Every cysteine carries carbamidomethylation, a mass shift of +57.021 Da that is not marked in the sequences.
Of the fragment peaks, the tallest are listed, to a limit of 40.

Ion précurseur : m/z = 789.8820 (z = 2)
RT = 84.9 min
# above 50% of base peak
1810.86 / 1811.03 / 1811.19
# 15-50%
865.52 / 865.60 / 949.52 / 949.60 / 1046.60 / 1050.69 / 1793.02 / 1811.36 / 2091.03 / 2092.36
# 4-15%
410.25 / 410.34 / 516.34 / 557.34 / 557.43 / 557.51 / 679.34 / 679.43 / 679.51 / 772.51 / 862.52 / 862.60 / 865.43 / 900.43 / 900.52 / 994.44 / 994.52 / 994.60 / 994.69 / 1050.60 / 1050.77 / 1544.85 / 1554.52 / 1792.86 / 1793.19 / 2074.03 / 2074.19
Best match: DIDQLEWYNNLR
Posterior probability: 0.85
Chemical formula: C70H103N19O23; Explained intensity: 14%; Bond coverage: 4 of 11; Protein match: Asparagine--tRNA ligase (asnS, Q6MUF2); Precursor neutral mass: 1577.749 Da; Cleavage: one end was not made by the enzyme
Peak annotations:
y4 516.34
y5 679.43
y6 865.52
y7 994.60
b7 900.43
b8-17 1046.60
a5 557.43

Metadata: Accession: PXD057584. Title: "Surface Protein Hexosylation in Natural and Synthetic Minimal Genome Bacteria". Organisms in this study: Mycoplasmoides genitalium G37 and Mycoplasma mycoides subsp. capri str. GM12. Conditions of this sample: strain: JCVI-Syn3A; material: membrane-enriched cell fraction; genotype: synthetic minimal genome; medium: SP4 medium with 3 mg/mL maltose; time: stationary phase; extract: trypsin/Lys-C digest, C18 cleanup. For digestion, trypsin was used. Mass spectrometer: LTQ Orbitrap Velos Pro. Fragment tolerance: 0.5 m/z.